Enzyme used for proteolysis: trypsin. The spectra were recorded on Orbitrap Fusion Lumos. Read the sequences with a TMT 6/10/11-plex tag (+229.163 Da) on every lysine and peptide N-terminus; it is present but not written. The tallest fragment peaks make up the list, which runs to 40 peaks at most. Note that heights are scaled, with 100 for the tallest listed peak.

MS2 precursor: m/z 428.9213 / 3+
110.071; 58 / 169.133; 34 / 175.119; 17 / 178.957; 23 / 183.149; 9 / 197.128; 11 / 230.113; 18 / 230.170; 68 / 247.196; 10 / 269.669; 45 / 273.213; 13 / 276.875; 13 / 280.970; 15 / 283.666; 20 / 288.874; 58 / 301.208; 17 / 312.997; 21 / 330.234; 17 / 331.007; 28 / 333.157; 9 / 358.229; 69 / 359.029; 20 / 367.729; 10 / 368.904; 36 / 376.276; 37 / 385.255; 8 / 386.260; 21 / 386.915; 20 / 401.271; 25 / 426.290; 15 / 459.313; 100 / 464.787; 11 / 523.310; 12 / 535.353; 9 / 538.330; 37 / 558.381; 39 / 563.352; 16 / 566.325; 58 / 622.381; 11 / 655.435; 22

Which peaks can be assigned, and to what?
110.071 Imm-H
230.170 whole tag
283.666 b3^2
330.234 a1
358.229 b1
376.276 y1
401.271 a2
459.313 y2-CH4SO
523.310 y2
538.330 a3
558.381 y3-CH4SO
566.325 b3
622.381 y3
655.435 y4-CH4SO

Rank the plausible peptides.
QAHPVM(+15.99)K 0.95

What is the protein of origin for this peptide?
Ribosomal RNA processing 12 homolog (RRP12, A0A8C0RRM1), residues 505 to 511.

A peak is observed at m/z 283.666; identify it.
Ion b3^2 is the peak at m/z 283.666: the first 3 residues (QAH), charge 2+.

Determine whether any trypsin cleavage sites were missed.
Missed cleavages: none.